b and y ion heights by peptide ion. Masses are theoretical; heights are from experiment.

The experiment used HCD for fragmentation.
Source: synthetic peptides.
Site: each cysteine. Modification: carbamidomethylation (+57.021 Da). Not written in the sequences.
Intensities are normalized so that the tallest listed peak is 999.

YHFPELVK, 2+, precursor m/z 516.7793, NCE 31
147.113 230 y1
246.181 110 y2
301.130 999 b2
359.265 60 y3
435.248 500 y7^2
448.198 360 b3
585.361 440 y5
674.293 130 b5
732.429 799 y6
787.377 160 b6
886.446 40 b7

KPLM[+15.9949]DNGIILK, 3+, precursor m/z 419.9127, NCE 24
147.113 410 y1
187.144 90 y3^2
226.155 130 b2
243.641 70 b4^2
243.686 30 y4^2
260.197 410 y2
272.197 20 y5^2
301.154 40 b5^2
339.239 210 b3
358.176 100 b6^2
373.281 999 y3
386.687 140 b7^2
443.229 20 b8^2
460.250 30 y8^2
486.274 80 b4
486.365 150 y4
516.792 30 y9^2
543.386 410 y5
556.313 50 b10^2
565.318 40 y10^2
601.301 100 b5
657.429 50 y6
715.344 50 b6
772.366 380 b7
885.450 90 b8
998.534 40 b9

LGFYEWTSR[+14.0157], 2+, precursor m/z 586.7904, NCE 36
171.113 180 b2
189.135 210 y1
276.167 120 y2
318.181 180 b3
377.214 290 y3
563.294 919 y4
692.336 999 y5
855.400 989 y6
1002.468 200 y7
1059.489 579 y8

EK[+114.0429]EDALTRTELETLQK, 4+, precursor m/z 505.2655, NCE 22
147.113 50 y1
245.155 40 y4^2
275.171 40 y2
309.676 20 y5^2
344.151 30 b5^2
366.219 20 y6^2
372.188 10 b2
388.255 80 y3
400.693 40 b6^2
429.877 10 b10^3
444.589 90 y11^3
481.264 20 y8^2
489.303 380 y4
559.314 60 y9^2
609.838 999 y10^2
616.257 40 b4
618.346 170 y5
644.312 320 b10^2
666.380 500 y11^2
687.294 230 b5
700.854 250 b11^2
701.899 130 y12^2
731.430 30 y6
759.412 40 y13^2
765.376 80 b12^2
800.378 20 b6
815.900 30 b13^2

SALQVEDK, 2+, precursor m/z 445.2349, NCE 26
147.113 50 y1
159.076 450 b2
262.140 180 y2
272.160 130 b3
309.658 20 y5^2
366.200 410 y6^2
391.182 130 y3
400.219 60 b4
401.719 30 y7^2
490.251 539 y4
499.287 20 b5
618.309 639 y5
731.393 999 y6
802.430 90 y7

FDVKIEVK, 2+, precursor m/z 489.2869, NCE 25
147.113 290 y1
246.181 829 y2
263.103 490 b2
308.705 20 y5^2
358.239 999 y6^2
362.171 80 b3
375.224 60 y3
415.753 290 y7^2
488.308 280 y4
603.350 80 b5
616.403 370 y5
715.471 549 y6
732.393 639 b6
830.498 190 y7
831.461 260 b7